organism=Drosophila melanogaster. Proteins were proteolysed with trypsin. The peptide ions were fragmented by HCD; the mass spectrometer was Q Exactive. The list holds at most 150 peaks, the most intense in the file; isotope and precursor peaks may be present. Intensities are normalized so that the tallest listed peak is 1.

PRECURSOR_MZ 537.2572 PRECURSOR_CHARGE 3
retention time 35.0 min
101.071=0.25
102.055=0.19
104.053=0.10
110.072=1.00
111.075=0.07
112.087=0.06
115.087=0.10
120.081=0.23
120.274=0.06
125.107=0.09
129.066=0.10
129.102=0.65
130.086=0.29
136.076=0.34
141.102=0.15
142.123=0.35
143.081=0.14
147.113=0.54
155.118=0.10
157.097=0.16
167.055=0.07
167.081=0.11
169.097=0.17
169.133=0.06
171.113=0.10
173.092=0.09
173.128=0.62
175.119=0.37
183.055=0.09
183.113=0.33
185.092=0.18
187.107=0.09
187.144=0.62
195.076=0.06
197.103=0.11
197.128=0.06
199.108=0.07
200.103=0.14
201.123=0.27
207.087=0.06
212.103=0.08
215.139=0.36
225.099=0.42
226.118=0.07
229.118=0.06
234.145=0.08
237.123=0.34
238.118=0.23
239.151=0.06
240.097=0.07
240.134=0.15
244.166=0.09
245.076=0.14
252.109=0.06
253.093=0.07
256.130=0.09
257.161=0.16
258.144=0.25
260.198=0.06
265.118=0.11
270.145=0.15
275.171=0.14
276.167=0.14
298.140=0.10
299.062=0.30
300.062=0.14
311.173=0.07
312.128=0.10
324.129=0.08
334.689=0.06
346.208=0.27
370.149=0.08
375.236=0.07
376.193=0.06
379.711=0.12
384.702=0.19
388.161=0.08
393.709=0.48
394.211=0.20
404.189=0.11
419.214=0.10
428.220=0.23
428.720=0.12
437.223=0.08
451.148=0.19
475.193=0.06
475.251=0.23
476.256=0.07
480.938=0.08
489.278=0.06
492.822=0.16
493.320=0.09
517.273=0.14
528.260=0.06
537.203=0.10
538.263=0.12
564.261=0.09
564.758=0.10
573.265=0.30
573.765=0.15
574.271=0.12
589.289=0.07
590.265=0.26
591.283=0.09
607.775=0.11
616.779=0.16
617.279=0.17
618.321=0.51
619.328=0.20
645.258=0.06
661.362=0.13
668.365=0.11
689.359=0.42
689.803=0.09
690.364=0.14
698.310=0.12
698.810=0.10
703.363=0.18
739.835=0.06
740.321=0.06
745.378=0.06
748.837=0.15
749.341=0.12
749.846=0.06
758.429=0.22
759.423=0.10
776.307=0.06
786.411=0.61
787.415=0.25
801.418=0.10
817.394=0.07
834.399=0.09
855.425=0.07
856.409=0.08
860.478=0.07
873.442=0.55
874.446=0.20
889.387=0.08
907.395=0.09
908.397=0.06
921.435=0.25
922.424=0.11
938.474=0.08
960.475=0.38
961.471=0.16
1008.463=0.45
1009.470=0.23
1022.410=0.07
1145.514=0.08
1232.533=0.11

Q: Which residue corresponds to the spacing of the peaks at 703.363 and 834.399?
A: Difference 131.036, in line with methionine (M) (residue mass 131.040).

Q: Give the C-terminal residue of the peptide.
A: That is lysine (K).

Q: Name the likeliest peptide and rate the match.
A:
1. ITYSHSSMIDEAQK | very high

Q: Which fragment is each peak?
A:
101.071: immonium Q
102.055: immonium E
104.053: immonium M
110.072: immonium H
111.075: immonium H M+1
129.102: y1-H2O
130.086: y1-NH3
136.076: immonium Y
147.113: y1
187.144: a2
197.128: b2-H2O
215.139: b2
257.161: y2-H2O
258.144: y2-NH3
275.171: y2
312.128: internal-SHS
346.208: y3
370.149: internal-YSH-H2O
388.161: internal-YSH
475.193: internal-YSHS
475.251: y4
476.256: y4 M+1
564.261: y10-H2O^2
564.758: y10-NH3^2
573.265: y10^2
573.765: y10^2 M+1
574.271: y10^2 M+2
607.775: y11-H2O^2
616.779: y11^2
617.279: y11^2 M+1
689.803: y12-NH3^2
698.310: y12^2
698.810: y12^2 M+1
703.363: y6
739.835: y13-H2O^2
740.321: y13-NH3^2
748.837: y13^2
749.341: y13^2 M+1
749.846: y13^2 M+2
834.399: y7
889.387: b8-H2O
907.395: b8
908.397: b8 M+1
921.435: y8
1008.463: y9
1009.470: y9 M+1
1145.514: y10

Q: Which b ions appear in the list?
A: b2 and b8.

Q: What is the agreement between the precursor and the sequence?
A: The m/z calculates to 537.2557, so the error is +2.7 ppm.

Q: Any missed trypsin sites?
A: Zero missed sites.